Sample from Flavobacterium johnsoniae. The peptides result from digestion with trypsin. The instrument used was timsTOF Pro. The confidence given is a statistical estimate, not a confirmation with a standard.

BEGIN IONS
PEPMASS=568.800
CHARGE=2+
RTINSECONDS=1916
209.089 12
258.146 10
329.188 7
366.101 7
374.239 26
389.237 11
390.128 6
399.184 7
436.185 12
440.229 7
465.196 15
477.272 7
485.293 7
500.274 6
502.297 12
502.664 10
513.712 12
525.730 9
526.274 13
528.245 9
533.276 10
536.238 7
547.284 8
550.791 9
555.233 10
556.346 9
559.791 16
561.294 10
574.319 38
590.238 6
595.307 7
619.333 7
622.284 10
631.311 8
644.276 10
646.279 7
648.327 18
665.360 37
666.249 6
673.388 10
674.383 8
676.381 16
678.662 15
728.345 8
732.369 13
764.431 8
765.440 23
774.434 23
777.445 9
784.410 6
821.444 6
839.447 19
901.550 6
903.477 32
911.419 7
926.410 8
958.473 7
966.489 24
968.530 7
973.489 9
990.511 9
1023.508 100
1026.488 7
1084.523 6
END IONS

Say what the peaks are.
[(374.24, "y_3 +INK"), (502.30, "y_4 +Q"), (665.36, "y_5 +Y"), (764.43, "y_6 +V"), (440.23, "y_7++ +D"), (966.49, "y_8 +S"), (1023.51, "y_9 +G"), (258.15, "b_3 +IGS"), (648.33, "y_5-NH3"), (559.79, "parent-H2O++")]

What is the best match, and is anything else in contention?
IGSDVYQINK
Certainty: high
Another precursor seems to contribute: FSETVGQEIK [z=2] - y_3 389.24, b_4 465.20, y_5 574.32, y_6 673.39, y_7 774.43, y_8 903.48, y_9 990.51